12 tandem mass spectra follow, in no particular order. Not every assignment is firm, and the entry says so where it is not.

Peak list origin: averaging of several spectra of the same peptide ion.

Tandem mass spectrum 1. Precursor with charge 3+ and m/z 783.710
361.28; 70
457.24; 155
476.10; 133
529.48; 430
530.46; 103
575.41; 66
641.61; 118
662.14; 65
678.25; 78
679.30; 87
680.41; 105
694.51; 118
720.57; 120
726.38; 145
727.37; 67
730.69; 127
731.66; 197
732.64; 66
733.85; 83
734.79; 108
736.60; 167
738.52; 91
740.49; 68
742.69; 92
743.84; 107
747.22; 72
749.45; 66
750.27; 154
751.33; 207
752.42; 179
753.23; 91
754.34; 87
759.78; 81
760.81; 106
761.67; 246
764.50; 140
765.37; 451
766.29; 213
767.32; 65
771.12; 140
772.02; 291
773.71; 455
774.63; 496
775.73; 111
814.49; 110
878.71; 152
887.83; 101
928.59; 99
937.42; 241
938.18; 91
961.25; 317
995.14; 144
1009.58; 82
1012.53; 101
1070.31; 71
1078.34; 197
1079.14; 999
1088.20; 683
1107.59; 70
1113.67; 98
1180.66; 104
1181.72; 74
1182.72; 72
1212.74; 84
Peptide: (itraq8)-SSTATASNTSQMSSEVDSVR, 90%
Cleavages seen: 8 of 19
Interpreted peaks:
- 361.28: y(3)
- 476.10: y(4)
- 575.41: y(5)
- 720.57: y(13)(2+)
- 736.60: b(12)(2+)
- 771.12: b(13)-18(2+)
- 814.49: b(14)-18(2+)
- 887.83: b(15)(2+)
- 928.59: b(16)-18(2+)
- 937.42: b(16)(2+)
- 995.14: b(17)(2+)
- 1009.58: y(9)
- 1079.14: b(19)-18(2+)
- 1088.20: b(19)(2+)
- 1107.59: b(9)-18
- 1212.74: b(10)

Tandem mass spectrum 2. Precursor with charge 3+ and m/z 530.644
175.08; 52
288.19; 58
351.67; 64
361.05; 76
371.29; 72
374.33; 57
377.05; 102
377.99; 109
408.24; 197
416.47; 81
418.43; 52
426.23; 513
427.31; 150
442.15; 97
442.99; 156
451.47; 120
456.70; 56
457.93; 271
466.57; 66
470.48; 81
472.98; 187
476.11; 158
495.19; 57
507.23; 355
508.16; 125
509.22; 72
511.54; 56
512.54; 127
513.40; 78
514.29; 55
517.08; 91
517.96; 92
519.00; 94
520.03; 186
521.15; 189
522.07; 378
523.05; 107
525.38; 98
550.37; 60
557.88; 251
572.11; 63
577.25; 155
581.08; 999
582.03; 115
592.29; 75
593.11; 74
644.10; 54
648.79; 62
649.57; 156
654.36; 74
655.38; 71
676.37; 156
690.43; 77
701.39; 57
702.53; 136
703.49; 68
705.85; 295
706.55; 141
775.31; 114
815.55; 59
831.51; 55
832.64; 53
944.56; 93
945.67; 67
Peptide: (itraq8)-GIQVIVVTDGER, 90%
Cleavages seen: 8 of 11
Interpreted peaks:
- 175.08: y(1)
- 361.05: y(3)
- 457.93: b(6)(2+)
- 476.11: y(4)
- 507.23: b(7)(2+)
- 557.88: b(8)(2+)
- 577.25: y(5)
- 644.10: b(10)(2+)
- 676.37: y(6)
- 702.53: b(4)
- 703.49: b(4) isotope
- 775.31: y(7)
- 815.55: b(5)

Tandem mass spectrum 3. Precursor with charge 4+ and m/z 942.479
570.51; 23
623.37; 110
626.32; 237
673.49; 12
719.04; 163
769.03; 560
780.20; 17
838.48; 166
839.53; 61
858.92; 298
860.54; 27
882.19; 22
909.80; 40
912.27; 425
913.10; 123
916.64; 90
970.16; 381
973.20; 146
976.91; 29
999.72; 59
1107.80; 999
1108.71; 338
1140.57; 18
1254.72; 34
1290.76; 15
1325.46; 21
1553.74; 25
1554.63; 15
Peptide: (itraq8)-DAVTFPGFVDTVYLDAPNELQFDN(deam)GLGDK(itraq8), 45% or (itraq8)-DAVTFPGFVDTVYLDAPN(deam)ELQFDNGLGDK(itraq8), 10% or (itraq8)-DAVTFPGFVDTVYLDAPNELQ(deam)FDNGLGDK(itraq8), 5% or another sequence or form, 40%
Interpreted peaks (first sequence):
- 570.51: b(8)(2+)
- 623.37: y(3)
- 838.48: b(5)
- 839.53: b(5) isotope
- 858.92: b(13)(2+)
- 912.27: y(14)(2+)
- 973.20: b(15)(2+)
- 999.72: b(16)-18(2+)
- 1107.80: y(17)(2+)
- 1553.74: b(12)
- 1554.63: b(12) isotope

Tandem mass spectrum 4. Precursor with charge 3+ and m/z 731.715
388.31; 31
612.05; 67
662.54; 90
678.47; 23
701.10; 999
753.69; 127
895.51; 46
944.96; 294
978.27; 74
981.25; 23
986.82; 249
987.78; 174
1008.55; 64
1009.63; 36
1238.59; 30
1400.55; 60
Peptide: (itraq8)-ESGMDALDNYLQTK(itraq8), 60% or another sequence or form, 40%
Interpreted peaks:
- 662.54: y(3)-18
- 701.10: b(10)(2+)
- 895.51: b(6)
- 1008.55: b(7)
- 1009.63: b(7) isotope
- 1400.55: b(10)

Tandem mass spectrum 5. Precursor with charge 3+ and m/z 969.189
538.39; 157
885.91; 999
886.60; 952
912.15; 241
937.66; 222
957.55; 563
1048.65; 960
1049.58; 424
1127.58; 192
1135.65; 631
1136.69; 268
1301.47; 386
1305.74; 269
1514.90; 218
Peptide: (itraq8)-VDPFLNENASPPNASPSIVNSK(itraq8), 60% or another sequence or form, 40%
Interpreted peaks:
- 538.39: y(2)
- 885.91: b(14)(2+)
- 1048.65: y(7)
- 1049.58: y(7) isotope
- 1127.58: b(19)(2+)
- 1135.65: y(8)
- 1136.69: y(8) isotope
- 1514.90: y(12)

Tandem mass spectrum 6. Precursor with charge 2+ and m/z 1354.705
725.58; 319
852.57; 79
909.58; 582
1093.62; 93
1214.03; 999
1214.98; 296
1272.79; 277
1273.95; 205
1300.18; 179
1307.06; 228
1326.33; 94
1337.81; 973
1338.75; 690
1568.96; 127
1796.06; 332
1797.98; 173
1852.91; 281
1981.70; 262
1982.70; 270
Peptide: (itraq8)-LM(ox)EYGNMLVMEQENVK(itraq8)R, 35% or (itraq8)-LMEYGNM(ox)LVMEQENVK(itraq8)R, 20% or another sequence or form, 45%
Interpreted peaks (first sequence):
- 1272.79: b(8)
- 1273.95: b(8) isotope
- 1337.81: y(8)
- 1338.75: y(8) isotope

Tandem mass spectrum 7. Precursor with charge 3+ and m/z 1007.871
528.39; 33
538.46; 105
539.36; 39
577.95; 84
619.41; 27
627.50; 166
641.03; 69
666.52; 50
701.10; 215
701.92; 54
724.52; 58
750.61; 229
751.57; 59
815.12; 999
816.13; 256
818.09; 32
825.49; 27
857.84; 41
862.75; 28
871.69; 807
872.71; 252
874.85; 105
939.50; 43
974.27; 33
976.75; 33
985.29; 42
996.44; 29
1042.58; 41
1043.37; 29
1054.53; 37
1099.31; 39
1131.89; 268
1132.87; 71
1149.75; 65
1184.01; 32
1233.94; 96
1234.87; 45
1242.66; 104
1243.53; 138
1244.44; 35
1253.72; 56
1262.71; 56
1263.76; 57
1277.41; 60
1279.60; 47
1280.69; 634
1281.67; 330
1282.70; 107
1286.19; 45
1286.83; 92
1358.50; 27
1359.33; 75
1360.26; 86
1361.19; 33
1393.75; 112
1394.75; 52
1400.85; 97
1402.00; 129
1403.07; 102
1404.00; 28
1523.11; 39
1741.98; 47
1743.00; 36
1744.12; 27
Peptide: (itraq8)-AQDHLGEVVFVELPEDNTSVSK(itraq8), 99%
Cleavages seen: 12 of 21
Interpreted peaks:
- 538.46: y(2)
- 539.36: y(2) isotope
- 577.95: b(8)(2+)
- 627.50: b(9)(2+)
- 641.03: y(9)(2+)
- 701.10: b(10)(2+)
- 724.52: y(4)
- 750.61: b(11)(2+)
- 815.12: b(12)(2+)
- 825.49: y(5)
- 871.69: b(13)(2+)
- 939.50: y(6)
- 1054.53: y(7)
- 1099.31: b(17)(2+)
- 1149.75: b(18)(2+)
- 1233.94: b(20)-18(2+)
- 1242.66: b(20)(2+)
- 1253.72: b(9)
- 1262.71: y(9)-18
- 1263.76: y(9)-17
- 1280.69: y(9)
- 1281.67: y(9) isotope
- 1286.19: b(21)(2+)
- 1393.75: y(10)
- 1394.75: y(10) isotope
- 1400.85: b(10)
- 1741.98: b(13)
- 1743.00: b(13) isotope

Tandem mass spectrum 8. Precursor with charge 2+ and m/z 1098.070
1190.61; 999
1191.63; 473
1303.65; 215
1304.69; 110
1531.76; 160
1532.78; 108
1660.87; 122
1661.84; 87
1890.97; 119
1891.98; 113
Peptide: (itraq8)-MVEVEIPQSLFEEQGR, 90%
Cleavages seen: 4 of 15
Interpreted peaks:
- 1190.61: y(10)
- 1191.63: y(10) isotope
- 1303.65: y(11)
- 1304.69: y(11) isotope
- 1531.76: y(13)
- 1532.78: y(13) isotope
- 1660.87: y(14)
- 1661.84: y(14) isotope

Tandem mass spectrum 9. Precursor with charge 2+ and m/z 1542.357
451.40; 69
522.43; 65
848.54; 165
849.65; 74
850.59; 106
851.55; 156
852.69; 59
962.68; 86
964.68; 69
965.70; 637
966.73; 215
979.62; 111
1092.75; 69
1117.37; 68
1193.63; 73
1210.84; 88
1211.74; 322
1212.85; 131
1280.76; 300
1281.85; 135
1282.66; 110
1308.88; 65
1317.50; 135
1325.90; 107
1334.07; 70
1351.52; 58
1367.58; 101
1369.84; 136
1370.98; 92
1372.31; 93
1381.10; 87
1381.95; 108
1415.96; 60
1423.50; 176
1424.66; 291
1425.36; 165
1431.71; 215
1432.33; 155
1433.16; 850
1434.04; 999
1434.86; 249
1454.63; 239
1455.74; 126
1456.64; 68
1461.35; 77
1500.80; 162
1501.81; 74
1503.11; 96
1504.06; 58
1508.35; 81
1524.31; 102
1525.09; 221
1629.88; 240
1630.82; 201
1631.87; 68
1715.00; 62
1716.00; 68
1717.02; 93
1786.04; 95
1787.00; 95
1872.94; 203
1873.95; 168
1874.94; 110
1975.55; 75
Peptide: (itraq8)-LK(itraq8)DFVSAMESSSTIQSEIAK(itraq8), 99%
Cleavages seen: 14 of 19
Interpreted peaks:
- 451.40: y(1)
- 522.43: y(2)
- 850.59: b(2)
- 851.55: y(5)
- 852.69: y(5) isotope
- 965.70: b(3)
- 966.73: b(3) isotope
- 979.62: y(6)
- 1092.75: y(7)
- 1193.63: y(8)
- 1211.74: b(5)
- 1212.85: b(5) isotope
- 1280.76: y(9)
- 1369.84: b(7)
- 1370.98: b(7) isotope
- 1500.80: b(8)
- 1501.81: b(8) isotope
- 1629.88: b(9)
- 1630.82: b(9) isotope
- 1715.00: y(13)
- 1716.00: y(13) isotope
- 1717.02: b(10)
- 1786.04: y(14) or b(11)-18
- 1872.94: y(15)

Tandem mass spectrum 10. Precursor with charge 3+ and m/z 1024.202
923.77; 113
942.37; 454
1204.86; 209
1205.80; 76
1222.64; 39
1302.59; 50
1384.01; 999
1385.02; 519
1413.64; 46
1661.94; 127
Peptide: (itraq8)-GGSTGYDNAVALPAGGRGDEEELVK(itraq8), 60% or another sequence or form, 40%
Interpreted peaks:
- 942.37: b(7)
- 1204.86: b(22)(2+)
- 1222.64: y(8)

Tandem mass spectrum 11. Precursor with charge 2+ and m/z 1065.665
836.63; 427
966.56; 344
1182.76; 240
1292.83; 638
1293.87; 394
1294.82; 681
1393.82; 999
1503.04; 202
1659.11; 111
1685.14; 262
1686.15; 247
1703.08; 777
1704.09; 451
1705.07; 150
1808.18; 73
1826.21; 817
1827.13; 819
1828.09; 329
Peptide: (itraq8)-K(itraq8)VLNTGAPITVPVGR, 90%
Cleavages seen: 6 of 14
Interpreted peaks:
- 836.63: b(2)
- 966.56: y(10)
- 1292.83: b(7)
- 1293.87: b(7) isotope
- 1294.82: y(13)
- 1393.82: y(14)
- 1503.04: b(9)
- 1685.14: b(11)-18
- 1686.15: b(11)-18 isotope
- 1703.08: b(11)
- 1704.09: b(11) isotope

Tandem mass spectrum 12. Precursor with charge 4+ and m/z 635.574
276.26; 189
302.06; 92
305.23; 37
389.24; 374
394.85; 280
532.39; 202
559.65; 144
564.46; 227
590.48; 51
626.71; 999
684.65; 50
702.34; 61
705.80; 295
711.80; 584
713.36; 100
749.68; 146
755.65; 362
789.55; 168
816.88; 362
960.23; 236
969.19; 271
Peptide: (itraq8)-QVANATNDVAGDGTTC(cam)ATVLTR, 90%
Cleavages seen: 7 of 21
Interpreted peaks:
- 276.26: y(2)
- 389.24: y(3)
- 394.85: b(5)(2+)
- 532.39: b(2)
- 626.71: y(12)(2+)
- 702.34: y(14)-18(2+)
- 711.80: y(14)(2+)
- 960.23: y(19)-18(2+)
- 969.19: y(19)(2+)

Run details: Sample: Arabidopsis thaliana. The peptide ions were fragmented by CID. Fragment masses are of low resolution, good to about 0.5 m/z.